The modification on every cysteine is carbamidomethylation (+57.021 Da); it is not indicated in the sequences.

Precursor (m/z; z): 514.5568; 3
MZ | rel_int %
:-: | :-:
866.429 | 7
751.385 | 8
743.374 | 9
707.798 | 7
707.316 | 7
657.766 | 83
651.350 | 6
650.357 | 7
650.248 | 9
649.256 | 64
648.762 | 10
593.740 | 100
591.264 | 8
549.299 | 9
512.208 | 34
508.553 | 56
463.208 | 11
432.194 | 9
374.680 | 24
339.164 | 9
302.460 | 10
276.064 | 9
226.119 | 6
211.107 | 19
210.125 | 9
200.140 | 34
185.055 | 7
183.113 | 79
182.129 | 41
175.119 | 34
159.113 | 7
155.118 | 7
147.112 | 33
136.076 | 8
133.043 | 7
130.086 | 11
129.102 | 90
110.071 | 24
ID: QVQYCDRECQR
How sure: 99%
Mods: only the fixed ones | Calculated mass: 1540.6511 Da | Mass error: -1.6 ppm | Share of listed intensity explained: 57% | Cleavages seen: 7 of 10 | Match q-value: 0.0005 | Residues whose order the peaks leave open: Q1-V2, R7-E8, C9-Q10
Fragment matches:
| m/z | ion |
|---|---|
| 593.740 | y8^2 |
| 657.766 | y9^2 |
| 649.256 | y9-NH3^2 |
| 508.553 | precursor-H2O^3 |
| 200.140 | a2 |
| 175.119 | y1 |
| 512.208 | y7^2 |
| 374.680 | y5^2 |
| 211.107 | b2-NH3 |
| 463.208 | y3 |
| 648.762 | y9-H2O^2 |
| 276.064 | internal CD |
| 339.164 | b3-NH3 |
| 432.194 | y6^2 |
| 210.125 | b2-H2O |
| 136.076 | imm(Y) |
| 133.043 | imm(C(cam)) |

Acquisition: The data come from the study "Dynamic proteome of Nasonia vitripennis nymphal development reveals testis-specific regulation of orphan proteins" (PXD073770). This one is from Nasonia vitripennis. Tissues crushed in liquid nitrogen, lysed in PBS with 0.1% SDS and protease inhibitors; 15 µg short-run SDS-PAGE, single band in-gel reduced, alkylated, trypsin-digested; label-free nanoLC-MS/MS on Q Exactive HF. Proteins were subjected to digestion with trypsin. The instrument was Q Exactive HF.